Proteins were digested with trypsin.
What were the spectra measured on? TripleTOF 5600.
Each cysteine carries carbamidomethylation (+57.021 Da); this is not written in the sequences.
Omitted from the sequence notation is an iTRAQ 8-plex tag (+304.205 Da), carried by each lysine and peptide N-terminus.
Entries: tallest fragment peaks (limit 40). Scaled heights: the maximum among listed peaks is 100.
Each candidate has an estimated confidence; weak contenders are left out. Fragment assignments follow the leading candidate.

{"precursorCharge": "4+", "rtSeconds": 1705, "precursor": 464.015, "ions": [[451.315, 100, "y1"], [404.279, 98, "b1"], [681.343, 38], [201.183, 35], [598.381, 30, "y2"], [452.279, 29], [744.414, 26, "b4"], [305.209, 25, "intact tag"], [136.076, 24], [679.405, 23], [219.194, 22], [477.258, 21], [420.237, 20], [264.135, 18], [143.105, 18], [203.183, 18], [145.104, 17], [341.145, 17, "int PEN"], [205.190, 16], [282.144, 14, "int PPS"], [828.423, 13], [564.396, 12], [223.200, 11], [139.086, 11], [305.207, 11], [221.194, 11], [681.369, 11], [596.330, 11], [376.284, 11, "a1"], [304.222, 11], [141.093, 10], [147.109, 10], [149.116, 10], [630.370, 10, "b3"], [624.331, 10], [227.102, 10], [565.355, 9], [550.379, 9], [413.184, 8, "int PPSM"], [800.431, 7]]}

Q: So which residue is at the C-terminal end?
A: Lysine, written K.

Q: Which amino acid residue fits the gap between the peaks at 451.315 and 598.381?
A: The match is phenylalanine (F): gap 147.066, residue mass 147.068.

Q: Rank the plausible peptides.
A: VPENPPSMVFK (prob. 0.99)

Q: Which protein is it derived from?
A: Transgelin (TAGLN, A0ABI8ADB1), residues 108 to 118.

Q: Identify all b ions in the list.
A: b1, b3 and b4.

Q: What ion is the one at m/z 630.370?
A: The m/z 630.370 peak is b3, meaning the first 3 residues (VPE), charge 1+.